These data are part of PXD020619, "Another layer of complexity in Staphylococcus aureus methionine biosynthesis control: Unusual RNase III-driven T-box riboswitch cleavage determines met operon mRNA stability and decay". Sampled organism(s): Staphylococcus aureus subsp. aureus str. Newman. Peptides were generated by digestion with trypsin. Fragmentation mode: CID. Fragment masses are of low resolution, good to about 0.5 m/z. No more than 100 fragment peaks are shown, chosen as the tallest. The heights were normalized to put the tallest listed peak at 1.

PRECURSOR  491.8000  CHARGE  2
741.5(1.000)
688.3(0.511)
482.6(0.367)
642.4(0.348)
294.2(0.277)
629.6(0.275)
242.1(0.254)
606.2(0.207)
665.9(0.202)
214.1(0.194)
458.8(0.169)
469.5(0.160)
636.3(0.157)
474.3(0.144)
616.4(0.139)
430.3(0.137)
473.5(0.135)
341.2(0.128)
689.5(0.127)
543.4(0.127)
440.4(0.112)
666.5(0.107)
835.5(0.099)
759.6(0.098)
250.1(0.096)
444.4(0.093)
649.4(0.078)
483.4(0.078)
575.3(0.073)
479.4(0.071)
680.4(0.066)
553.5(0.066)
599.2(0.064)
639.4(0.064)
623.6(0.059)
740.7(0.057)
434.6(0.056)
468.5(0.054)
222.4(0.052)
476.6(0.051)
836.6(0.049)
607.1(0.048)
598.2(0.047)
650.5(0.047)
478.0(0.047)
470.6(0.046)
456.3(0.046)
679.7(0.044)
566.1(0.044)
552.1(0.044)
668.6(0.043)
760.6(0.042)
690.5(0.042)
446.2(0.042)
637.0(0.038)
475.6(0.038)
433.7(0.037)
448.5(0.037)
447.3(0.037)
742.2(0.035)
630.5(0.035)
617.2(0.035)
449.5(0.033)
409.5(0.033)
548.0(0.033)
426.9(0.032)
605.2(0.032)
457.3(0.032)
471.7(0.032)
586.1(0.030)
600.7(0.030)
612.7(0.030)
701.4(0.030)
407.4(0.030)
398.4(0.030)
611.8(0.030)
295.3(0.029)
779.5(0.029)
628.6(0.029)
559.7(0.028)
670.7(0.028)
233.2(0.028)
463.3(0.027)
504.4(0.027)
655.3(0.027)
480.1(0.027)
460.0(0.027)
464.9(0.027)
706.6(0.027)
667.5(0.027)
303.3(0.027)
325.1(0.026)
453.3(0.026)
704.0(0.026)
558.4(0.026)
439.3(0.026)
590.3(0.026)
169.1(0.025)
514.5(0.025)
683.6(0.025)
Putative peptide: (cam)-AIVVIPEGK
Probability correct: 60%
Observed mass: 981.585 Da
Ions assigned: 430.3 -> y_4 | 543.4 -> y_5 | 642.4 -> y_6 | 741.5 -> y_7 | 242.1 -> b_2 | 341.2 -> b_3 | 440.4 -> b_4 | 553.5 -> b_5 | 779.5 -> b_7 | 214.1 -> a_2 | 482.6 -> precursor-H2O^2+